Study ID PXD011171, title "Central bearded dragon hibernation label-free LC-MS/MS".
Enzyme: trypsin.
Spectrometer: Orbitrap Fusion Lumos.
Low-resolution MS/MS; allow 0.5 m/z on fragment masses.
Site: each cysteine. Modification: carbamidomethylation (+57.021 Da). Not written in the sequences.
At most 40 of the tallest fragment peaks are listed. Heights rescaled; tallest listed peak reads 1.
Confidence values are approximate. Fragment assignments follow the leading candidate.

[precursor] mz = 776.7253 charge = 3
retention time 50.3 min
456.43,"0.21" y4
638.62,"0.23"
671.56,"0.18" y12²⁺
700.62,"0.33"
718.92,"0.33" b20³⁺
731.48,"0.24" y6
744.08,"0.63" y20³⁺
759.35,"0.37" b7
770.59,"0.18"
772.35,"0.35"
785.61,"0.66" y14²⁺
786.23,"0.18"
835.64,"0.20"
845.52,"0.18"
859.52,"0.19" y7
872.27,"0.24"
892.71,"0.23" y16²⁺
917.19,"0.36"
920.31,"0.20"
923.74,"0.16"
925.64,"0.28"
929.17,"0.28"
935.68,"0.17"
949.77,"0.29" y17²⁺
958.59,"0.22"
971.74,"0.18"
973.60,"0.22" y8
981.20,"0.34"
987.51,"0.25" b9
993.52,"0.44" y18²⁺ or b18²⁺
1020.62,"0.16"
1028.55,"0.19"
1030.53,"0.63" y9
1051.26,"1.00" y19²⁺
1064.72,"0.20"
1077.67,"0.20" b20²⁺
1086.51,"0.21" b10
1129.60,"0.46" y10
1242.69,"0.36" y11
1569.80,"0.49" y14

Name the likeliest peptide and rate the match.
VKDSDDVPMVLVGNKCDLPAR
Match probability: 99%
Could also be: none

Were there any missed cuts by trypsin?
2, on the C-terminal side of K2 and K15.

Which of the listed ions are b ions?
b7, b9, b10 and b20.

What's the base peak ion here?
That peak, m/z 1051.26, is y19²⁺: the last 19 residues (DSDDVPMVLVGNKCDLPAR), charge 2+.